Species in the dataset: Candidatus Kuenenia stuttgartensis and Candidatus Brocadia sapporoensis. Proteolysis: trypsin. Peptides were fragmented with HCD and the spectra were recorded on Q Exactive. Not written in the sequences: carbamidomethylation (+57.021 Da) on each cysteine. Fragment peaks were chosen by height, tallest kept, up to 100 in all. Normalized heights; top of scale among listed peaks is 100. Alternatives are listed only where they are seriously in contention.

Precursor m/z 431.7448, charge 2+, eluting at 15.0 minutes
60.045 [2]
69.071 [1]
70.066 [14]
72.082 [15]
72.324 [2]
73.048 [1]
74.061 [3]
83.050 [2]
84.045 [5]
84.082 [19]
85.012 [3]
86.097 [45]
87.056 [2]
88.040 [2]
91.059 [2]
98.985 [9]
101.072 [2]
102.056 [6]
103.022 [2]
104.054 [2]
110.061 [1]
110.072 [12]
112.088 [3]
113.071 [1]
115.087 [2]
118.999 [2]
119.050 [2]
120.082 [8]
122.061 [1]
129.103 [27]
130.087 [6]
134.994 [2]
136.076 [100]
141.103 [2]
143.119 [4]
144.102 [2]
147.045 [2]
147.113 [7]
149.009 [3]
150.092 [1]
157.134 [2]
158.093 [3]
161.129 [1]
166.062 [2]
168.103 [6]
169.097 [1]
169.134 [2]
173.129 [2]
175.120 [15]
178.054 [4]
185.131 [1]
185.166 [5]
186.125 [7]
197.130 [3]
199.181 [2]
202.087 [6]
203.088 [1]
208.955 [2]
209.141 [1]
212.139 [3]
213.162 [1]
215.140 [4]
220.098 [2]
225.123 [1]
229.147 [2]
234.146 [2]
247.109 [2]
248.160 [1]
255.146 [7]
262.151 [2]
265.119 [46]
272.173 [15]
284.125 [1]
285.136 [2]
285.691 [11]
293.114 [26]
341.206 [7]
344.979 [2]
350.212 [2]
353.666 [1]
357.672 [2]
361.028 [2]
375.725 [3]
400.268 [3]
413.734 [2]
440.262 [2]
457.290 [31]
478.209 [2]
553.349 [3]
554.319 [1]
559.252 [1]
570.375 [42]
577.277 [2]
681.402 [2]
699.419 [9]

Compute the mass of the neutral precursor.
It is 861.475 Da, since (m/z − 1.00728) × 2 gives that value.

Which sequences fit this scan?
YELGKPR, firm

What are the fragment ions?
70.066 imm P
84.045 imm E-18
84.082 imm K-17
86.097 imm L/I
102.056 imm E
112.088 imm R-17
136.076 imm Y
158.093 y1-17
175.120 y1
186.125 int GK
229.147 y4^2+
255.146 y2-17
265.119 a2
272.173 y2
285.691 y5^2+
293.114 b2
341.206 y6-18^2+
350.212 y6^2+
400.268 y3
440.262 y4-17
457.290 y4
553.349 y5-17
570.375 y5
681.402 y6-18
699.419 y6